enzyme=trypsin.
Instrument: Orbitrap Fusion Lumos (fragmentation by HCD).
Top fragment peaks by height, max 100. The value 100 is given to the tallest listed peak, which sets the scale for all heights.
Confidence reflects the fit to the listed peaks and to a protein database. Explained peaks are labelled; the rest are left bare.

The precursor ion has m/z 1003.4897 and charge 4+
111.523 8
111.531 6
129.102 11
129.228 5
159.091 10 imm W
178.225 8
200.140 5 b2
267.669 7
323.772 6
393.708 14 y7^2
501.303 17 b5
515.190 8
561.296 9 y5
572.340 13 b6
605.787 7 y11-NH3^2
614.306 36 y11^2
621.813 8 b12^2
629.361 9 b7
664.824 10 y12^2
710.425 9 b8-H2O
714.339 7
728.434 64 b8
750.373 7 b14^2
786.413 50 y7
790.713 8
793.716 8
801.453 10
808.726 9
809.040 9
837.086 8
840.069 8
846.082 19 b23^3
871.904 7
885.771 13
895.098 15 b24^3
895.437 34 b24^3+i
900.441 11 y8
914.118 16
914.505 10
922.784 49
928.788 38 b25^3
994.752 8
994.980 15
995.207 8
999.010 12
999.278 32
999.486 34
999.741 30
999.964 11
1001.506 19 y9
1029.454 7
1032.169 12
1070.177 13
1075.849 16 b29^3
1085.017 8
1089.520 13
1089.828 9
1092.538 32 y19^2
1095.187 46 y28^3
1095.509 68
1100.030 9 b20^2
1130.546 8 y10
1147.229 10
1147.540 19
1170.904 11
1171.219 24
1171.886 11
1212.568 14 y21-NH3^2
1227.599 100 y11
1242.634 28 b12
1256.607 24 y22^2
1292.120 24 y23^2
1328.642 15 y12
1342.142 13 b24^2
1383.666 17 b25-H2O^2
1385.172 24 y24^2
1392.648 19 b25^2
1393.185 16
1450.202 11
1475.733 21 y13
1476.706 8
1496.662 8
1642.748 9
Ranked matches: {"KATTVAGVPC(+57.02)QEWAAQEPHHHSIFTPETNPQSGLER": "secure"}
Modified residues: carbamidomethylation on C10
Formula: C174H264N52O56S
Calculated monoisotopic mass: 4009.9129 Da
Precursor mass error: +4.2 ppm
Backbone bonds with an ion: 18 of 35
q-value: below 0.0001
Order not fixed by the main ion series: K1-A2, T3-V5, P9-E12, A15-E17, P18-H20, H21-I23, P30-Q31, S32-R36